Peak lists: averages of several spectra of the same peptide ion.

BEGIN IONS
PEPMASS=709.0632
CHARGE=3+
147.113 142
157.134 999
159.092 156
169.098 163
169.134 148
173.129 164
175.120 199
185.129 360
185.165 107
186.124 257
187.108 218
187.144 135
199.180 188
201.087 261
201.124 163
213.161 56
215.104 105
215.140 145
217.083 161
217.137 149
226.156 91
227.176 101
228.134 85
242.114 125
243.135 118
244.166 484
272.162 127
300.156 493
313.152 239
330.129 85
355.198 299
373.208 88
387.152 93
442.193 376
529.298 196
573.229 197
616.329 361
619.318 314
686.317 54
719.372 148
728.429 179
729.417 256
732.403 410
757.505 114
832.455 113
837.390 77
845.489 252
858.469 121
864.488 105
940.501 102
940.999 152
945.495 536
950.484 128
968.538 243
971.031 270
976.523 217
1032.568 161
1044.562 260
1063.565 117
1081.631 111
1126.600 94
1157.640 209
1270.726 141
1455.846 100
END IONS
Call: AIDVNGVK(+58.01)LLVSELSGVEPK, 99%
Share of listed intensity explained: 56%
Bonds covered: 12 of 19
Protein: Alanine--tRNA ligase (alaS, P00957)
Species: Escherichia coli
Order not shown by the fragments: A1-I2, V4-K8, S12-E13, G16-V17
Marked peaks: [(147.113, "y1+"), (157.134, "a2+"), (173.129, "internal LS-CO"), (185.129, "b2+"), (185.165, "internal LV-CO"), (187.108, "y3++"), (199.180, "internal LL-CO"), (201.124, "internal LS"), (213.161, "internal LV"), (215.104, "internal DV"), (215.140, "internal EL-CO"), (217.083, "internal SE"), (226.156, "y2-H2O+"), (227.176, "internal LL"), (243.135, "internal EL"), (244.166, "y2+"), (272.162, "a3+"), (300.156, "b3+"), (355.198, "y3-H2O+"), (373.208, "y3+"), (529.298, "y5+"), (616.329, "y6+"), (729.417, "y7+"), (945.495, "y9+"), (968.538, "b9+"), (971.031, "y18++"), (1044.562, "y10+"), (1081.631, "b10+"), (1157.640, "y11+"), (1270.726, "y12+")]

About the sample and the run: Taxon: Escherichia coli. Ion dissociation was performed by HCD.